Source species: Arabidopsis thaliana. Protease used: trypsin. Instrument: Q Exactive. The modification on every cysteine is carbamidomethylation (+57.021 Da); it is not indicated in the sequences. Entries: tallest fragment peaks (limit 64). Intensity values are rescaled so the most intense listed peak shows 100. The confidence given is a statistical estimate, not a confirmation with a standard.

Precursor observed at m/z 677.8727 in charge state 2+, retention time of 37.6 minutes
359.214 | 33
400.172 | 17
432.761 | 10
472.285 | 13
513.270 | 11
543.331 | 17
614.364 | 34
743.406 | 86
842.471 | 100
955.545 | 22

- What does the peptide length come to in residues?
  It contains 13 residues.

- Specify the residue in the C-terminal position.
  That is arginine (R).

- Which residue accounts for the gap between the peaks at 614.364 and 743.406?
  The gap is 129.042, which matches glutamate (E), residue mass 129.043.

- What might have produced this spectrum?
  1) GVNELVEAALSPR	almost certain, 99%

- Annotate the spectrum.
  {"y4": 472.285, "b5": 513.270, "y5": 543.331, "y6": 614.364, "y7": 743.406, "y8": 842.471, "y9": 955.545}

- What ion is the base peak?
  The identity of the m/z 842.471 peak is y8: the last 8 residues (VEAALSPR), charge 1+.